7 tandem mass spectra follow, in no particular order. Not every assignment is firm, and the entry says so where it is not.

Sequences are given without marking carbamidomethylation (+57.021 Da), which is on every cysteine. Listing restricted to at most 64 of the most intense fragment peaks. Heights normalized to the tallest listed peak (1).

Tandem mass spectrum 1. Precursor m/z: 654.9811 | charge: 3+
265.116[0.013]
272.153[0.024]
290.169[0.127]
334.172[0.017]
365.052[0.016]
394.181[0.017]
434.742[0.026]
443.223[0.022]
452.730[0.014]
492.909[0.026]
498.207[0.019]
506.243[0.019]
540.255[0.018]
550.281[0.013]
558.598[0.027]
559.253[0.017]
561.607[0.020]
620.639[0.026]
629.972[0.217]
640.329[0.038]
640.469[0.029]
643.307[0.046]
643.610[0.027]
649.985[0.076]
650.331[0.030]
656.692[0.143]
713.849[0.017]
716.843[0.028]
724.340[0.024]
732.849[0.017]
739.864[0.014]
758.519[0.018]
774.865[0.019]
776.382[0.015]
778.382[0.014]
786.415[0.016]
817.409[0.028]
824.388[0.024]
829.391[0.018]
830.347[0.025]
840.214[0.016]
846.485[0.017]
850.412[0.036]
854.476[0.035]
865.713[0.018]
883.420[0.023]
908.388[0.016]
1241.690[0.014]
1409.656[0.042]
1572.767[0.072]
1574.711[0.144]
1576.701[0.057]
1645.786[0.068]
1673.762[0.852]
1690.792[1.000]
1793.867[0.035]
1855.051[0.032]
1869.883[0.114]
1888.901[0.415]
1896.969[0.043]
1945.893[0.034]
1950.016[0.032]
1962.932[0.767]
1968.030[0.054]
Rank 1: unassigned

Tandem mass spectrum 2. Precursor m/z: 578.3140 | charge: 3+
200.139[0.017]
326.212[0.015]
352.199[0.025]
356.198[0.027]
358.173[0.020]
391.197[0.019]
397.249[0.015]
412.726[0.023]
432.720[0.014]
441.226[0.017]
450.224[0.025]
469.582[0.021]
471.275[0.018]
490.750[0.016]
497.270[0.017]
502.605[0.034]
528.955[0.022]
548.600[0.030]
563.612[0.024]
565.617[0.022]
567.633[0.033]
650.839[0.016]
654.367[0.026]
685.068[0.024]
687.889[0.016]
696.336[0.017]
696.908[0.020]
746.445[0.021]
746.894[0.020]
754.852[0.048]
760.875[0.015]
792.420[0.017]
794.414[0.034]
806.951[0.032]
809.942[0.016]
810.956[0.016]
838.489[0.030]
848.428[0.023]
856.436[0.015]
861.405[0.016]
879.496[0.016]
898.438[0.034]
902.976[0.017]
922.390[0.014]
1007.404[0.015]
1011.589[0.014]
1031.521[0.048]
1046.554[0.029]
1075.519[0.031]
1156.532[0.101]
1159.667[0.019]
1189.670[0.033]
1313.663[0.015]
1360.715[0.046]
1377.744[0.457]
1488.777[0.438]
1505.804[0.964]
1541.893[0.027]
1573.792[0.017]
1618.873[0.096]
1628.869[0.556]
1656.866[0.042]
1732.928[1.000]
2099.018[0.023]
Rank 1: no confident match

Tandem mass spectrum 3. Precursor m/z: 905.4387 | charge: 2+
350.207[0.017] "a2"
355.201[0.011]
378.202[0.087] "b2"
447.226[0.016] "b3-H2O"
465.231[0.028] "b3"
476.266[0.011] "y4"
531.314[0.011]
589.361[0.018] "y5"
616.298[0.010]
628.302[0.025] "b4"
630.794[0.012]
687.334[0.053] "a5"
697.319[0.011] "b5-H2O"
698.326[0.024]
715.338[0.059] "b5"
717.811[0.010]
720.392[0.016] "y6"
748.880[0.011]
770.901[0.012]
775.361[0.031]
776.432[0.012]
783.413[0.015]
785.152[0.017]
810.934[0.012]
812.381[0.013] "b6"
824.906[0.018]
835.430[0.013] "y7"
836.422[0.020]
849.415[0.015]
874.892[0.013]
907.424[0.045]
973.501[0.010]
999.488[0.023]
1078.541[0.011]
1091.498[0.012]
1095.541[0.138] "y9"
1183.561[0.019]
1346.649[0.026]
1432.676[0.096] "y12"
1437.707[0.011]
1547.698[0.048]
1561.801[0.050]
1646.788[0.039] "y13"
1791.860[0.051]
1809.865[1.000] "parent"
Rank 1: YK(hib)SYSPYDMLESIK
Match probability: 0.90

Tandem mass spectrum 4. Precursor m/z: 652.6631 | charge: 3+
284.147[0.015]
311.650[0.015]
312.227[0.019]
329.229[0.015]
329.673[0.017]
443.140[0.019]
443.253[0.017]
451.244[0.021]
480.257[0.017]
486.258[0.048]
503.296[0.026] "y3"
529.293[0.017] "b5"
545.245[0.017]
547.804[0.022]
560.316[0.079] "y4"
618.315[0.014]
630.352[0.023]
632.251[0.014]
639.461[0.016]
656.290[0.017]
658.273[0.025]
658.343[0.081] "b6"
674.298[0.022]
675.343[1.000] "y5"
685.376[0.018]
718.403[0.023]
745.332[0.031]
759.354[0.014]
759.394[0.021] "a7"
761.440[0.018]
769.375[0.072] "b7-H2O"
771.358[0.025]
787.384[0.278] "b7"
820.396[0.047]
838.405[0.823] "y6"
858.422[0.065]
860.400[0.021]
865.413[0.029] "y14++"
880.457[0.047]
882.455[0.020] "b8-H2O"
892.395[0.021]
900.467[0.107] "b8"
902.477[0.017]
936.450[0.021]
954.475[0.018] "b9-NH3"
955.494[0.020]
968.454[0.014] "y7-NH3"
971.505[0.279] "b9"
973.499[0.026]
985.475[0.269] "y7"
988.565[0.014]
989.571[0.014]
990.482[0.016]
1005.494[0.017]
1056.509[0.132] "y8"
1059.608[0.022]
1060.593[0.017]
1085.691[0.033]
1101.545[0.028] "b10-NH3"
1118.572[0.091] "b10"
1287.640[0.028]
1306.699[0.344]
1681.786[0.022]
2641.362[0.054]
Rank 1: LITNSEEIAFYN(deam)GNK(hib)R
Match probability: 0.90

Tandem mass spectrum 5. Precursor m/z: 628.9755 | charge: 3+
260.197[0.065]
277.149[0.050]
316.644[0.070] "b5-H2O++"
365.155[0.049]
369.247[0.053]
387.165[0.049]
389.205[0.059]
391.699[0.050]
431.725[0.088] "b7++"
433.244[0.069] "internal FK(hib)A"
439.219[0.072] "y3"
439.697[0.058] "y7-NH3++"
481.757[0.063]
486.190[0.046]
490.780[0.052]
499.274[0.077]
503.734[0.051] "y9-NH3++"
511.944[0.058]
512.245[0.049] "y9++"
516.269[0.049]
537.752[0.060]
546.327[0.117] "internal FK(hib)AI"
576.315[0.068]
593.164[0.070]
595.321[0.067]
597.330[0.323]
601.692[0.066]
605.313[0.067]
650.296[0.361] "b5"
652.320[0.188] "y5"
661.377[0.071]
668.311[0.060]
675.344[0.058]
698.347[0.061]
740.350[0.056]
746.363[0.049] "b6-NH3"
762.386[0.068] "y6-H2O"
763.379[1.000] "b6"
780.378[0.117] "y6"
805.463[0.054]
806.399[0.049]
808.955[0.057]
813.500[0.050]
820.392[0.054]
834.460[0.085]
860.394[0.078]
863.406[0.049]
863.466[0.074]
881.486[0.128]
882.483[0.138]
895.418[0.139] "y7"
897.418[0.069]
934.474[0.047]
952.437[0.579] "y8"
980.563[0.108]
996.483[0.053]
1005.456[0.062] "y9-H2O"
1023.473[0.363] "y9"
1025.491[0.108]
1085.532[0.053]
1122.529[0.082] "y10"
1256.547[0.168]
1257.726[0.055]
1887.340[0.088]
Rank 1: GCFK(hib)AIVAGDQNVEYK
Match probability: 0.90

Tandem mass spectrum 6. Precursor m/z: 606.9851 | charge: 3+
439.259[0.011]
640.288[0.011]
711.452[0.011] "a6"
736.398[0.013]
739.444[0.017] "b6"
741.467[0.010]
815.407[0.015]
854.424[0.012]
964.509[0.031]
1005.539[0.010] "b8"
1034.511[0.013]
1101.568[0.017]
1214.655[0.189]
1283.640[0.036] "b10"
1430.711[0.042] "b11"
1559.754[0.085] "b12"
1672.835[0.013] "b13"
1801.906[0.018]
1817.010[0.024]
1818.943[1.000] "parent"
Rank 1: RPTK(hib)GIHEYDFEIK
Match probability: 0.35

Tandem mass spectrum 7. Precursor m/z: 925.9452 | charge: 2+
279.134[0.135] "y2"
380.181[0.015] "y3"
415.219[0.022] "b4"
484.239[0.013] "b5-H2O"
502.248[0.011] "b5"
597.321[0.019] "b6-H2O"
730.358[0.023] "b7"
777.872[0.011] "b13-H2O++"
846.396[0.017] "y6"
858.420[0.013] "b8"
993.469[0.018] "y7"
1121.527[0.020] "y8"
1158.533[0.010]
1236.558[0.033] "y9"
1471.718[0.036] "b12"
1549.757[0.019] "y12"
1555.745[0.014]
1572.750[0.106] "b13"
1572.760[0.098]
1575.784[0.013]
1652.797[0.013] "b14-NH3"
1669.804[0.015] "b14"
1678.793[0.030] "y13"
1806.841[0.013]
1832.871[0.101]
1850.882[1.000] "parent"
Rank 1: TAELSLDQFHDK(hib)TPY
Match probability: 0.90

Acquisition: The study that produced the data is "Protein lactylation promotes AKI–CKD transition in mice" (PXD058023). Taxonomy: Mus musculus. The digestion used trypsin. Recorded on timsTOF Pro. These are deconvoluted peaks, so an ion of higher charge, the precursor included, can appear at its 1+ m/z.